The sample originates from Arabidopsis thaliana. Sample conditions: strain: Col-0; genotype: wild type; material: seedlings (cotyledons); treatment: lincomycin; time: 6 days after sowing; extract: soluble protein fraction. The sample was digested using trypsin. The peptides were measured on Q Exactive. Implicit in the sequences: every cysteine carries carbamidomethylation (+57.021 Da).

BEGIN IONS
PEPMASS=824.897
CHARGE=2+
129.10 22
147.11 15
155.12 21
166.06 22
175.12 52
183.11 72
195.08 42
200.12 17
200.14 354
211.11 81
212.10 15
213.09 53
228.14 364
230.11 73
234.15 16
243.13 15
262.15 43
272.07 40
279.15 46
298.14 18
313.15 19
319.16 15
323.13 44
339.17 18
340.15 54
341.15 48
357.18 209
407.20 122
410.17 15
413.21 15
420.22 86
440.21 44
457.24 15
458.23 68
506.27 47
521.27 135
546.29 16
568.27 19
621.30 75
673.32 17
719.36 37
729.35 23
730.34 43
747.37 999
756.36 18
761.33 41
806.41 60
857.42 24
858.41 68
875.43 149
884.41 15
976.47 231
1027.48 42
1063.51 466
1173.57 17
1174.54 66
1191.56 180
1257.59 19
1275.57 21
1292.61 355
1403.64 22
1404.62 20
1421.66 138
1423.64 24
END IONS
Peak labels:
mz,ion
747.37,y7
1063.51,y10
228.14,b2
1292.61,y12
200.14,a2
976.47,y9
357.18,b3
1191.56,y11
875.43,y8
1421.66,y13
521.27,y5
420.22,y4
211.11,b2-NH3
230.11,int. TQ
458.23,b4
858.41,y8-NH3
1174.54,y11-NH3
340.15,b3-NH3
175.12,y1
440.21,b4-H2O
730.34,y7-NH3
262.15,y2
857.42,y8-H2O
729.35,y7-H2O
1403.64,y13-H2O
1404.62,y13-NH3
568.27,b5-H2O
756.36,b7-H2O
339.17,b3-H2O
673.32,b6
212.10,int. TQ-H2O
884.41,b8-H2O
243.13,int. LE
Interpretation: NLETQSTQPETGTSR
Match confidence: near certain
Formula: C65H109N21O29 | Intensity explained: 81% | Backbone bonds with an ion: 11 of 14 | Residues the ladder does not order: N1-L2, P9-E10, G12-T13